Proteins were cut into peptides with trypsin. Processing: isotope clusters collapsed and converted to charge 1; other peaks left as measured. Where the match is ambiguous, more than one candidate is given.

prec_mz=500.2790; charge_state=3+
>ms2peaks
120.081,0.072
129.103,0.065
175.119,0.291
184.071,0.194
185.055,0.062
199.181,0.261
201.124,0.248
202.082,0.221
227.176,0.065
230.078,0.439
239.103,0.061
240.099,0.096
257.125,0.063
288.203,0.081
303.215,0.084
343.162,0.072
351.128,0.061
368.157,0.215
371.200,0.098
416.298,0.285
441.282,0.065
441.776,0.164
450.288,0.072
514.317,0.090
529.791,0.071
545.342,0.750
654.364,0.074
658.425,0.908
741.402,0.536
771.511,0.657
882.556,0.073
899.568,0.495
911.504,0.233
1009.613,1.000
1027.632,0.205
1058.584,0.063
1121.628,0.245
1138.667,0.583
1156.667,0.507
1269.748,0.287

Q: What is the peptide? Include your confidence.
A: NDLEQQLIELKR (prob. 99%)

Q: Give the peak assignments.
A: y8-H2O (1009.61); y5 (658.43); y4 (545.34); y6 (771.51); y9-H2O (1138.67); y9 (1156.67); y7 (899.57); b2 (230.08); y1 (175.12); y10 (1269.75); y3 (416.30); int LI-CO (199.18); a2 (202.08); y8 (1027.63); y7-NH3++ (441.78); y8++ (514.32); y2 (303.22); b3 (343.16); y7++ (450.29); y7-H2O++ (441.28); int LI (227.18); int QQ (257.13)

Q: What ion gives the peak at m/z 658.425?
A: At m/z 658.425 the ion is y5, which denotes the last 5 residues (IELKR), charge 1+.

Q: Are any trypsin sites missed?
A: No cut occurred after K11, so the count is 1.

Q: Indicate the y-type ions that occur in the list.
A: y1, y2, y3, y4, y5, y6, y7, y8, y9 and y10.

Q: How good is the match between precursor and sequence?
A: Compared with the calculated m/z (500.2790), the error amounts to 0.0 ppm.